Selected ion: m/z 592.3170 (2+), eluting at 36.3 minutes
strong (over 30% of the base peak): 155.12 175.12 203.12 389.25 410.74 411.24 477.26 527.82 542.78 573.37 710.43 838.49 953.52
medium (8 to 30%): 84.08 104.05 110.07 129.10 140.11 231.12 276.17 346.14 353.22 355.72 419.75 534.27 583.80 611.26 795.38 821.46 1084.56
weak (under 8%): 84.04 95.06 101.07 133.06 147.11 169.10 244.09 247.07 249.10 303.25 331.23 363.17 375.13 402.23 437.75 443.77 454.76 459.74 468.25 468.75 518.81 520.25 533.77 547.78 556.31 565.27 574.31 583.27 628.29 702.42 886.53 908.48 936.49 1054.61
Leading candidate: VMDQHK[+56.0262]LTR [0.90]
Formula: C50H86N16O15S
Precursor error: +1.3 ppm
Matched intensity: 76%
Bond coverage: 8 of 8
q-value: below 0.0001
Protein match: Ezrin (EZR, P15311)
Residues: 157-165
Order taken from the database: none
Annotated peaks:
* 84.04 = immonium Q-NH3
* 101.07 = immonium Q
* 104.05 = immonium M
* 110.07 = immonium H
* 175.12 = y1
* 203.12 = a2
* 231.12 = b2
* 244.09 = int(DQ)
* 247.07 = int(MD)
* 276.17 = y2
* 346.14 = b3
* 355.72 = y5²⁺
* 375.13 = int(MDQ)
* 389.25 = y3
* 410.74 = y6-H2O²⁺
* 411.24 = y6-NH3²⁺
* 419.75 = y6²⁺
* 468.25 = y7-H2O²⁺
* 468.75 = y7-NH3²⁺
* 477.26 = y7²⁺
* 533.77 = y8-H2O²⁺
* 534.27 = y8-NH3²⁺
* 542.78 = y8²⁺
* 565.27 = int(DQHK[+56.0262])
* 573.37 = y4
* 583.27 = a5
* 583.80 = parent-NH3²⁺
* 611.26 = b5
* 710.43 = y5
* 795.38 = b6
* 821.46 = y6-NH3
* 838.49 = y6
* 936.49 = y7-NH3
* 953.52 = y7
* 1084.56 = y8

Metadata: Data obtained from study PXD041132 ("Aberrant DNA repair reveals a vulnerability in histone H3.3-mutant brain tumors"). Taxonomy: Homo sapiens. Experimental condition: strain: U2OS; material: cells (histone gel bands from total extract). Digestion was done with trypsin. Fragmentation was carried out by HCD, with Q Exactive HF as the instrument.